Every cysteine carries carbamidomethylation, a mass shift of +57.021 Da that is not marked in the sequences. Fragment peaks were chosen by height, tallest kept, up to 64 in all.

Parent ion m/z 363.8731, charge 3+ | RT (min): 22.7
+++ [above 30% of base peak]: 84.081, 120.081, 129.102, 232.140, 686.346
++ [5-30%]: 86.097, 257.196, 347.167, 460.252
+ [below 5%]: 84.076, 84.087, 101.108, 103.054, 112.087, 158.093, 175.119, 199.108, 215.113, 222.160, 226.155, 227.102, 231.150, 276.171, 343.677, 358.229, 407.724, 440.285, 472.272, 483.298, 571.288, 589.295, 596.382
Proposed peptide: FKKPELDGR 0.99
Calculated monoisotopic mass: 1088.5978 Da; Precursor error: -0.3 ppm; Share of listed intensity explained: 81%; Bond coverage: 7 of 8; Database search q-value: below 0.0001; Neutral mass: 1088.597 Da
Fragment matches:
120.081  imm. F
686.346  y(6)
84.081  imm. K-NH3
232.140  y(2)
347.167  y(3)
460.252  y(4)
86.097  imm. L/I
257.196  internal-KK
407.724  y(7)²⁺
175.119  y(1)
589.295  y(5)
276.171  b(2)
226.155  internal-KP
199.108  internal-PE-CO
227.102  internal-PE
158.093  y(1)-NH3
343.677  y(6)²⁺
101.108  imm. K
571.288  y(5)-H2O
112.087  imm. R-NH3
215.113  y(2)-NH3

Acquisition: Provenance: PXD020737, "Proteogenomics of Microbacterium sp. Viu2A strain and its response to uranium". The specimen is from Microbacterium sp. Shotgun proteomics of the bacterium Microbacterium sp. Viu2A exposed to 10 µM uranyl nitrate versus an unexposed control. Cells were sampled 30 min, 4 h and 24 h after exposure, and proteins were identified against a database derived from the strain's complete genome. The sample: strain: Viu2A. Peptides were generated by digestion with trypsin. Data were collected on Q Exactive HF.